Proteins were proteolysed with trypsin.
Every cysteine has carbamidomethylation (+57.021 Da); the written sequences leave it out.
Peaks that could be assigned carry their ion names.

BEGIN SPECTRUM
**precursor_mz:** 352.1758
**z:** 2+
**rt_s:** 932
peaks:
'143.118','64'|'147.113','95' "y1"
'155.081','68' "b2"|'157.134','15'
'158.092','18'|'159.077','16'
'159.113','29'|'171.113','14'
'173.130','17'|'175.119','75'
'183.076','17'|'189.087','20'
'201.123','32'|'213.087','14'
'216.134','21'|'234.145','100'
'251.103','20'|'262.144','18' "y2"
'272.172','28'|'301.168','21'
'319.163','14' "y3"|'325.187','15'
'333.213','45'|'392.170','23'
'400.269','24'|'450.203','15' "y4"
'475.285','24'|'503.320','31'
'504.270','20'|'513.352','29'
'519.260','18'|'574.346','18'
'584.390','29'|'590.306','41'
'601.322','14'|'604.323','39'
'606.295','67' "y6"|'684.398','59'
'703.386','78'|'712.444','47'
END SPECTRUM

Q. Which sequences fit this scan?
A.
1. PGVMGDK (99%)